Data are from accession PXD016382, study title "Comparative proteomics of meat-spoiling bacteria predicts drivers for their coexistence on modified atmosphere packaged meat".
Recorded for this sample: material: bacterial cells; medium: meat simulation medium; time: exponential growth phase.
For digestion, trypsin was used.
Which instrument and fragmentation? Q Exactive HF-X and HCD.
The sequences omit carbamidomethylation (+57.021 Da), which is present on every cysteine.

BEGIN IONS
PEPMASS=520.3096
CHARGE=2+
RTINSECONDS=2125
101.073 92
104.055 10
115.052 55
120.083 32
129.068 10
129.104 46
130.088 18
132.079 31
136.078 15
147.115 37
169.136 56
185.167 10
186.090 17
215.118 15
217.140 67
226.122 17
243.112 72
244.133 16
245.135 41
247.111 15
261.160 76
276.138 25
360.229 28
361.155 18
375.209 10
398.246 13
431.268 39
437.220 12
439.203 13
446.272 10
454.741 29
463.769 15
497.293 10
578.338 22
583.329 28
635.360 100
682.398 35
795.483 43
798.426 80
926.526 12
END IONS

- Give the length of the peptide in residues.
  Number of residues: 9.

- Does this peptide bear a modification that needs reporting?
  None to report.

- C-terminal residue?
  It is lysine (K).

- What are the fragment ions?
  217.140 -> a2, 129.104 -> y1-H2O, 795.483 -> y7, 245.135 -> b2, 147.115 -> y1, 682.398 -> y6, 583.329 -> y5, 130.088 -> y1-NH3, 463.769 -> y8(2+), 398.246 -> y7(2+), 926.526 -> y8, 437.220 -> internal-VHEA, 104.055 -> imm(M), 446.272 -> y4

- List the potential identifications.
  {"LMIVHEAVK": "99%"}
Probable second peptide in the scan: GGQYGFAVNK, 2+, precursor 520.77. Ions: 115.052 -> b2, 243.112 -> b3, 261.160 -> y2, 360.229 -> y3, 431.268 -> y4, 578.338 -> y5, 635.360 -> y6, 798.426 -> y7